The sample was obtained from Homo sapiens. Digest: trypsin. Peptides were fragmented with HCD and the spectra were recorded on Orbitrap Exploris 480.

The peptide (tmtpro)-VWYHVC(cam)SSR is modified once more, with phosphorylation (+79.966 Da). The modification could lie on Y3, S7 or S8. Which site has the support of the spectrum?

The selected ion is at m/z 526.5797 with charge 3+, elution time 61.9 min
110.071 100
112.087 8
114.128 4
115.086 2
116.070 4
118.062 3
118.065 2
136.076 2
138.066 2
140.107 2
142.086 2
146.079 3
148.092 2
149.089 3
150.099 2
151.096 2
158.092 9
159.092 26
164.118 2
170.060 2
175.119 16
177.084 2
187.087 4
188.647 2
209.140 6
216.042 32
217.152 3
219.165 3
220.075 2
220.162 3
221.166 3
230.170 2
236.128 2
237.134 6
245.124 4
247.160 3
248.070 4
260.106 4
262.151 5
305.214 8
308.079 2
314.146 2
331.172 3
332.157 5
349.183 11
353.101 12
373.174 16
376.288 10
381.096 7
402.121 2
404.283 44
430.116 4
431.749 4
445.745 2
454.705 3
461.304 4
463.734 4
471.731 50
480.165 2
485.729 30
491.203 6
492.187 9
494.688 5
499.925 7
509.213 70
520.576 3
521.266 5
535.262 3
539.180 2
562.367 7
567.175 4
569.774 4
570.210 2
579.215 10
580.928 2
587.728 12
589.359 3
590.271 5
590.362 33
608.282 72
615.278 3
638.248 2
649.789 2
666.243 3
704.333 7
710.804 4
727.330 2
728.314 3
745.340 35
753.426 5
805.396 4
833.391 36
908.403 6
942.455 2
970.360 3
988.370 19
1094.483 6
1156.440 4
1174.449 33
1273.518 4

(tmtpro)-VWY(ph)HVC(cam)SSR, with Y3 as the site. y4 at 509.213, y5 at 608.282 and b3 at 833.391: consistent with Y3, not with S7. A modification at Y3 accounts for y4 at 509.213, y5 at 608.282 and b3 at 833.391, whereas one at S8 does not.

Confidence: near certain, 99%
Explained peaks: 110.071: imm(H) | 608.282: y5 | 509.213: y4 | 404.283: b1 | 833.391: b3 | 745.340: y6 | 1174.449: y8 | 590.362: b2 | 216.042: imm(Y(ph)) | 485.729: b4^2+ | 159.092: imm(W) | 988.370: y7 | 175.119: y1 | 373.174: y6^2+ | 587.728: y8^2+ | 353.101: int Y(ph)H-CO | 349.183: y3 | 579.215: y8-NH3^2+ | 376.288: a1 | 492.187: y4-NH3 | 158.092: y1-NH3 | 305.214: intact tag | 112.087: imm(R-NH3) | 562.367: a2 | 381.096: int Y(ph)H | 209.140: int HV-CO | 237.134: int HV | 491.203: y4-H2O | 494.688: y7^2+ | 590.271: y5-H2O | 262.151: y2 | 332.157: y3-NH3 | 245.124: y2-NH3 | 260.106: int VC(cam) | 567.175: int WY(ph)H | 805.396: a3 | 1156.440: y8-H2O | 248.070: int C(cam)S | 430.116: int WY(ph) | 520.576: precursor-H2O^3+ | 535.262: b5^2+ | 666.243: int WY(ph)HV | 331.172: y3-H2O | 728.314: y6-NH3 | 970.360: y7-H2O | 615.278: b6^2+ | 727.330: y6-H2O | 220.075: int C(cam)S-CO | 136.076: imm(Y) | 480.165: int Y(ph)HV | 402.121: int WY(ph)-CO | 649.789: b7-H2O^2+